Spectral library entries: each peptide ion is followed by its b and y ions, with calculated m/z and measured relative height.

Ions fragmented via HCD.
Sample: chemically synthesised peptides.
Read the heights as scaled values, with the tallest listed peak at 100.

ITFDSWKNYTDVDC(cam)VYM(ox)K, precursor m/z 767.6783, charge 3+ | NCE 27
- m/z = 147.113 int = 16 assignment = y1
- m/z = 215.139 int = 73 assignment = b2
- m/z = 294.148 int = 14 assignment = y2
- m/z = 358.659 int = 6 assignment = y5++
- m/z = 416.172 int = 5 assignment = y6++
- m/z = 457.212 int = 28 assignment = y3
- m/z = 465.707 int = 8 assignment = y7++
- m/z = 477.234 int = 6 assignment = b4
- m/z = 556.280 int = 13 assignment = y4
- m/z = 686.314 int = 11 assignment = b11++
- m/z = 716.311 int = 30 assignment = y5
- m/z = 750.346 int = 11 assignment = b6
- m/z = 776.345 int = 10 assignment = y12++
- m/z = 793.362 int = 7 assignment = b13++
- m/z = 831.338 int = 65 assignment = y6
- m/z = 869.384 int = 6 assignment = y13++
- m/z = 912.900 int = 23 assignment = y14++
- m/z = 930.406 int = 25 assignment = y7
- m/z = 970.414 int = 25 assignment = y15++
- m/z = 992.484 int = 13 assignment = b8
- m/z = 1043.948 int = 100 assignment = y16++
- m/z = 1045.433 int = 47 assignment = y8
- m/z = 1094.472 int = 34 assignment = y17++
- m/z = 1146.481 int = 24 assignment = y9
- m/z = 1155.547 int = 7 assignment = b9
- m/z = 1309.544 int = 6 assignment = y10
- m/z = 1371.622 int = 9 assignment = b11
- m/z = 1423.587 int = 13 assignment = y11
- m/z = 1551.682 int = 5 assignment = y12

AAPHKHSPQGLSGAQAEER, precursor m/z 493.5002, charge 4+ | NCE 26
- m/z = 143.081 int = 3 assignment = b2
- m/z = 175.119 int = 6 assignment = y1
- m/z = 252.624 int = 4 assignment = y4++
- m/z = 304.162 int = 15 assignment = y2
- m/z = 316.654 int = 12 assignment = y5++
- m/z = 423.555 int = 4 assignment = b13+++
- m/z = 433.204 int = 42 assignment = y3
- m/z = 447.234 int = 7 assignment = b14+++
- m/z = 489.920 int = 4 assignment = b15+++
- m/z = 504.241 int = 92 assignment = y4
- m/z = 506.260 int = 8 assignment = b10++
- m/z = 562.802 int = 14 assignment = b11++
- m/z = 606.318 int = 11 assignment = b12++
- m/z = 632.300 int = 25 assignment = y5
- m/z = 634.828 int = 100 assignment = b13++
- m/z = 670.347 int = 93 assignment = b14++
- m/z = 734.376 int = 24 assignment = b15++

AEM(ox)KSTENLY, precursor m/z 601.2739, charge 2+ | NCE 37
- m/z = 182.081 int = 100 assignment = y1
- m/z = 201.087 int = 53 assignment = b2
- m/z = 295.165 int = 24 assignment = y2
- m/z = 348.122 int = 33 assignment = b3
- m/z = 397.173 int = 2 assignment = b7++
- m/z = 454.195 int = 4 assignment = b8++
- m/z = 476.217 int = 15 assignment = b4
- m/z = 510.737 int = 2 assignment = b9++
- m/z = 563.249 int = 17 assignment = b5
- m/z = 664.297 int = 8 assignment = b6
- m/z = 793.340 int = 28 assignment = b7
- m/z = 907.383 int = 38 assignment = b8
- m/z = 1020.467 int = 3 assignment = b9

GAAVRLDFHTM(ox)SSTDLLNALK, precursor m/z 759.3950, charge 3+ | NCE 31
- m/z = 147.113 int = 70 assignment = y1
- m/z = 228.140 int = 10 assignment = b5++
- m/z = 260.197 int = 23 assignment = y2
- m/z = 299.171 int = 18 assignment = b4
- m/z = 331.234 int = 21 assignment = y3
- m/z = 445.277 int = 15 assignment = y4
- m/z = 484.259 int = 29 assignment = b9++
- m/z = 534.783 int = 21 assignment = b10++
- m/z = 608.301 int = 11 assignment = b11++
- m/z = 651.817 int = 10 assignment = b12++
- m/z = 683.383 int = 100 assignment = b7
- m/z = 723.867 int = 11 assignment = y13++
- m/z = 797.401 int = 26 assignment = y14++
- m/z = 803.370 int = 73 assignment = b15++
- m/z = 830.452 int = 32 assignment = b8
- m/z = 859.912 int = 66 assignment = b16++
- m/z = 887.520 int = 14 assignment = y8
- m/z = 911.456 int = 16 assignment = y16++
- m/z = 916.454 int = 44 assignment = b17++
- m/z = 967.511 int = 24 assignment = b9
- m/z = 973.475 int = 39 assignment = b18++
- m/z = 1008.994 int = 17 assignment = b19++
- m/z = 1061.584 int = 27 assignment = y10
- m/z = 1065.536 int = 14 assignment = b20++
- m/z = 1208.619 int = 17 assignment = y11
- m/z = 1309.667 int = 23 assignment = y12

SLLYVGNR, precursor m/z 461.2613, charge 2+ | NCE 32
- m/z = 175.119 int = 9 assignment = y1
- m/z = 201.123 int = 56 assignment = b2
- m/z = 289.162 int = 1 assignment = y2
- m/z = 304.661 int = 1 assignment = y5++
- m/z = 314.207 int = 19 assignment = b3
- m/z = 346.183 int = 32 assignment = y3
- m/z = 361.203 int = 1 assignment = y6++
- m/z = 445.252 int = 63 assignment = y4
- m/z = 477.271 int = 2 assignment = b4
- m/z = 608.315 int = 100 assignment = y5
- m/z = 721.399 int = 75 assignment = y6
- m/z = 834.483 int = 1 assignment = y7

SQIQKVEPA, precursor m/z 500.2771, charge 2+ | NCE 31
- m/z = 187.108 int = 100 assignment = y2
- m/z = 216.098 int = 70 assignment = b2
- m/z = 329.182 int = 11 assignment = b3
- m/z = 457.241 int = 8 assignment = b4
- m/z = 543.314 int = 8 assignment = y5
- m/z = 671.372 int = 14 assignment = y6
- m/z = 684.404 int = 13 assignment = b6
- m/z = 784.456 int = 14 assignment = y7
- m/z = 813.446 int = 31 assignment = b7

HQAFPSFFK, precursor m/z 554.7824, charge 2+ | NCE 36
- m/z = 147.113 int = 58 assignment = y1
- m/z = 266.125 int = 75 assignment = b2
- m/z = 291.145 int = 1 assignment = b5++
- m/z = 294.181 int = 64 assignment = y2
- m/z = 313.171 int = 3 assignment = y5++
- m/z = 334.661 int = 1 assignment = b6++
- m/z = 337.162 int = 31 assignment = b3
- m/z = 441.250 int = 26 assignment = y3
- m/z = 484.230 int = 63 assignment = b4
- m/z = 528.282 int = 14 assignment = y4
- m/z = 581.283 int = 2 assignment = b5
- m/z = 625.334 int = 100 assignment = y5
- m/z = 668.315 int = 31 assignment = b6
- m/z = 772.403 int = 21 assignment = y6
- m/z = 815.383 int = 20 assignment = b7
- m/z = 843.440 int = 32 assignment = y7
- m/z = 962.452 int = 2 assignment = b8
- m/z = 971.499 int = 10 assignment = y8

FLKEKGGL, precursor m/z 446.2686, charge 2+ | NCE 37
- m/z = 132.102 int = 16 assignment = y1
- m/z = 189.123 int = 7 assignment = y2
- m/z = 246.145 int = 2 assignment = y3
- m/z = 259.652 int = 1 assignment = b4++
- m/z = 261.160 int = 12 assignment = b2
- m/z = 316.192 int = 10 assignment = y6++
- m/z = 372.734 int = 11 assignment = y7++
- m/z = 374.240 int = 77 assignment = y4
- m/z = 389.255 int = 1 assignment = b3
- m/z = 503.282 int = 49 assignment = y5
- m/z = 518.297 int = 22 assignment = b4
- m/z = 631.377 int = 100 assignment = y6
- m/z = 703.414 int = 1 assignment = b6
- m/z = 744.461 int = 18 assignment = y7
- m/z = 760.435 int = 1 assignment = b7

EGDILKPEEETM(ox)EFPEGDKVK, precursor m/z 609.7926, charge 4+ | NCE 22
- m/z = 147.113 int = 5 assignment = y1
- m/z = 187.071 int = 2 assignment = b2
- m/z = 246.181 int = 2 assignment = y2
- m/z = 302.098 int = 4 assignment = b3
- m/z = 386.714 int = 19 assignment = y7++
- m/z = 415.182 int = 4 assignment = b4
- m/z = 432.876 int = 13 assignment = y11+++
- m/z = 460.248 int = 11 assignment = y8++
- m/z = 475.890 int = 4 assignment = y12+++
- m/z = 518.905 int = 2 assignment = y13+++
- m/z = 524.769 int = 7 assignment = y9++
- m/z = 528.266 int = 6 assignment = b5
- m/z = 546.325 int = 2 assignment = y5
- m/z = 594.270 int = 31 assignment = y15+++
- m/z = 598.287 int = 25 assignment = y10++
- m/z = 636.968 int = 97 assignment = y16+++
- m/z = 648.811 int = 28 assignment = y11++
- m/z = 674.663 int = 100 assignment = y17+++
- m/z = 712.357 int = 16 assignment = y18+++
- m/z = 713.332 int = 16 assignment = y12++
- m/z = 750.700 int = 8 assignment = y19+++
- m/z = 759.337 int = 8 assignment = b13++
- m/z = 769.707 int = 8 assignment = y20+++
- m/z = 772.420 int = 32 assignment = y7
- m/z = 777.853 int = 9 assignment = y13++
- m/z = 890.901 int = 21 assignment = y15++

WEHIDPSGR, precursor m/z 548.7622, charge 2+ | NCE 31
- m/z = 175.119 int = 3 assignment = y1
- m/z = 232.140 int = 1 assignment = y2
- m/z = 316.129 int = 3 assignment = b2
- m/z = 391.201 int = 82 assignment = y7++
- m/z = 416.225 int = 100 assignment = y4
- m/z = 453.188 int = 25 assignment = b3
- m/z = 455.723 int = 11 assignment = y8++
- m/z = 531.252 int = 36 assignment = y5
- m/z = 566.272 int = 3 assignment = b4
- m/z = 644.336 int = 28 assignment = y6
- m/z = 681.299 int = 9 assignment = b5
- m/z = 781.395 int = 23 assignment = y7
- m/z = 910.438 int = 5 assignment = y8